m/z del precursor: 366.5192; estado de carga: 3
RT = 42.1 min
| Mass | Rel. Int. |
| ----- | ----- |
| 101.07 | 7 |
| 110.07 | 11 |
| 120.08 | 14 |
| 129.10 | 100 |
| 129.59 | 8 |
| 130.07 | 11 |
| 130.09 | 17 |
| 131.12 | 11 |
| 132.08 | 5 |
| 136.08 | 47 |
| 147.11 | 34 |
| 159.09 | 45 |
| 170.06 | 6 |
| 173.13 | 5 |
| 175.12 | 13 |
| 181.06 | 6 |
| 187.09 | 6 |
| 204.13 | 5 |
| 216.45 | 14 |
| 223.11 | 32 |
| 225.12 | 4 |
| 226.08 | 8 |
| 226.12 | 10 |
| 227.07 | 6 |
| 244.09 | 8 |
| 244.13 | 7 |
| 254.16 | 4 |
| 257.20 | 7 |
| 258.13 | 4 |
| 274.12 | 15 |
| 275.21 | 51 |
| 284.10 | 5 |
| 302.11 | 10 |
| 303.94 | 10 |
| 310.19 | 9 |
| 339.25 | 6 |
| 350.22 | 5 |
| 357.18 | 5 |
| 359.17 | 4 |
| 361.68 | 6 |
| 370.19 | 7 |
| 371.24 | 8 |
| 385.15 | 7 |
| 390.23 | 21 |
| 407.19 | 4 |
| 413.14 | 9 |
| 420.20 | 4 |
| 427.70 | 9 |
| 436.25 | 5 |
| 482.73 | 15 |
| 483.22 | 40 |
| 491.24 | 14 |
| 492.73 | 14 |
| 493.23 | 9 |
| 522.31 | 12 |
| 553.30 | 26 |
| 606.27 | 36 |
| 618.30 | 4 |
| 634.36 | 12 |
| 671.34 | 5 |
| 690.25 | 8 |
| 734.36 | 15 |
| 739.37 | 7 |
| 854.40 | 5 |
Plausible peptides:
1) ISYKDAMNR (very strong)
Modifications: none
Elemental formula: C46H76N14O15S
Precursor error: +2.0 ppm
Matched intensity: 16%
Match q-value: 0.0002
Protein: Desmoplakin (Dsp, E9Q557)
Protein's organism: Mus musculus
Precursor neutral mass: 1096.536 Da
Ion assignments: 175.12: y1; 420.20: y3; 491.24: y4; 606.27: y5; 734.36: y6; 359.17: y6-NH3 2+; 173.13: a2; 136.08: imm. Y
Probable co-eluting peptide: IQDWYDKK/3 at m/z 365.85, with 147.11: y1; 275.21: y2; 357.18: b3; 390.23: y3; 553.30: y4; 739.37: y5; 854.40: y6

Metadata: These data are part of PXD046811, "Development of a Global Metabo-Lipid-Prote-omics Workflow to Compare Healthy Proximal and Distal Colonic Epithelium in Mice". The sample comes from Mus musculus. Recorded for this sample: genotype: wild type; health: healthy. Protein digestion was performed with trypsin. How were the spectra acquired? On Q Exactive HF-X, using HCD.